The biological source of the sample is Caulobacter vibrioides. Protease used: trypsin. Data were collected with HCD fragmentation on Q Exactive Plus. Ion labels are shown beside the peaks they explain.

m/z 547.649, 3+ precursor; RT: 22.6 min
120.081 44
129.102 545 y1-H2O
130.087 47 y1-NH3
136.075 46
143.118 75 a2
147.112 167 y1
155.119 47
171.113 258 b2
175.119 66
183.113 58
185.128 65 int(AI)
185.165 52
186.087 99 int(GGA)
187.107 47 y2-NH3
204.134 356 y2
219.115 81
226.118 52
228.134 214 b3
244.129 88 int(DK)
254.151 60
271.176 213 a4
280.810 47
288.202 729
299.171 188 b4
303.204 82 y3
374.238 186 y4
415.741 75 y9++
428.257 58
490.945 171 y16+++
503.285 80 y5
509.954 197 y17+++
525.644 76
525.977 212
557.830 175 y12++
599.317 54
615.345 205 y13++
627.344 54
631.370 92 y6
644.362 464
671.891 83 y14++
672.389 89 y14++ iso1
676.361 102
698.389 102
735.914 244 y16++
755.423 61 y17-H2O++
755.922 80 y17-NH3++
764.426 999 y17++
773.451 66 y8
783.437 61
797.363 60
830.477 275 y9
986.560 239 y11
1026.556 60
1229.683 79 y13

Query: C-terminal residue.
Lysine, written K.

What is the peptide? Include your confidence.
IGGAIDKGVGAAKEAVGK (99%)